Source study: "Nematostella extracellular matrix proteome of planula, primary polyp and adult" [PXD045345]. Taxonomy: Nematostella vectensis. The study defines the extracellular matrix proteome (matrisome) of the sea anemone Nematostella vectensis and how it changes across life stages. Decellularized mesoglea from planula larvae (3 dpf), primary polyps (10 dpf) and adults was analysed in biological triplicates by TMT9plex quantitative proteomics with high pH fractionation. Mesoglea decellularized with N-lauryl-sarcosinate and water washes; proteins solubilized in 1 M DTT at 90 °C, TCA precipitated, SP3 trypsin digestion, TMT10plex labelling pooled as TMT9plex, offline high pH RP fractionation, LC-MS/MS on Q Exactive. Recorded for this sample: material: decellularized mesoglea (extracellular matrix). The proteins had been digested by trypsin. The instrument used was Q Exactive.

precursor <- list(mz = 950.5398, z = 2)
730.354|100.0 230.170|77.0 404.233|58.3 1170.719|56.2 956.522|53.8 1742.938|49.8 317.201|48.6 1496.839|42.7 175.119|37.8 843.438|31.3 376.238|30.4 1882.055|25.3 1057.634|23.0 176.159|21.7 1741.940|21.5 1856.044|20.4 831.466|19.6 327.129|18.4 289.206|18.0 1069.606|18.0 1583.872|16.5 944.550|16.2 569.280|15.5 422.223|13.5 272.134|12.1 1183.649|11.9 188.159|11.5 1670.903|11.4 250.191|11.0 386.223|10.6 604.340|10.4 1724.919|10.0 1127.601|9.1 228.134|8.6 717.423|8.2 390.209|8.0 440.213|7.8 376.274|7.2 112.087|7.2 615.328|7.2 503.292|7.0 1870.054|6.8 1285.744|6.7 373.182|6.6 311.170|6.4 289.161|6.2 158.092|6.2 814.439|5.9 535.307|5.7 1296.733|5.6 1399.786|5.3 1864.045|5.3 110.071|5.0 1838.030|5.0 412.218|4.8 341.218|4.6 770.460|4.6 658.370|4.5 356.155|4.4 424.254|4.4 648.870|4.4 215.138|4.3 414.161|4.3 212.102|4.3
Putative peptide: [TMT6plex]-SSPNDILINLTLTNR [confident, 99%]
Molecular formula: C79[13C]4H143N22[15N]O27; Calculated mass: 1899.0628 Da; Error: +1.2 ppm; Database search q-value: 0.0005; Protein's organism: Nematostella vectensis
Fragment ions: 112.09: imm R-NH3 | 158.09: y1-NH3 | 175.12: y1 | 212.10: internal-PN | 215.14: internal-LT | 228.13: internal-IN | 230.17: intact tag | 272.13: y2-NH3 | 289.16: y2 | 289.21: a1 | 317.20: b1 | 327.13: internal-PND | 341.22: internal-LIN | 373.18: y3-NH3 | 376.24: a2 | 386.22: b2-H2O | 390.21: y3 | 404.23: b2 | 414.16: internal-SPND | 440.21: internal-PNDI | 503.29: y4 | 604.34: y5 | 615.33: b4 | 717.42: y6 | 730.35: b5 | 814.44: y7-NH3 | 831.47: y7 | 843.44: b6 | 944.55: y8 | 956.52: b7 | 1057.63: y9 | 1069.61: b8 | 1170.72: y10 | 1183.65: b9 | 1285.74: y11 | 1296.73: b10 | 1399.79: y12 | 1496.84: y13 | 1583.87: y14